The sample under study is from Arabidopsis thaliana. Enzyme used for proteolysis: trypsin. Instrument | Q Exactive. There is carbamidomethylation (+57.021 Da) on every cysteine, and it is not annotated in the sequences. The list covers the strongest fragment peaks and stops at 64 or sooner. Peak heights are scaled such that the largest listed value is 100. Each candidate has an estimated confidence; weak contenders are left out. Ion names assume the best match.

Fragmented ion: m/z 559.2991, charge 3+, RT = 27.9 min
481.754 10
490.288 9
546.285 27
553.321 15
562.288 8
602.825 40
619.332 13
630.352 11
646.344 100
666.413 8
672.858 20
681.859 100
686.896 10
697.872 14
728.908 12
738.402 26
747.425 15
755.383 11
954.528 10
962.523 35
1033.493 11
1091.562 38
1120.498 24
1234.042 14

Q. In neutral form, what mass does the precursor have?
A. 1674.875 Da, i.e. (m/z − 1.00728) × 3.

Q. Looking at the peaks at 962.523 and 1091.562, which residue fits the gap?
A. Taking the difference yields 129.039, in agreement with glutamate (E), residue mass 129.043.

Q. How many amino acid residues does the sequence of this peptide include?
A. The peptide has 15 residues.

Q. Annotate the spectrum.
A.
490.288	y4
619.332	y5 +E
747.425	y6 +K
962.523	y8 +SQ
1091.562	y9 +E
546.285	y9²⁺
602.825	y10²⁺ +L
646.344	y11²⁺ +S
681.859	y12²⁺ +A
738.402	y13²⁺ +L
672.858	y12-H2O²⁺

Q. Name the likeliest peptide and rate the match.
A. EALASLESQKEETIK (0.99)

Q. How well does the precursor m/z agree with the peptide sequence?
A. The error is +4.7 ppm, given a calculated m/z of 559.2965.

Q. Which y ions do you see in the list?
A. y4, y5, y6, y8, y9, y10, y11, y12 and y13.

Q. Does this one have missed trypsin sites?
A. 1, C-terminal to K10.

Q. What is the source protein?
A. AT4g32260/F10M6_100 (PDE334, Q42139), residues 185 to 199 (shared; other genes: 1).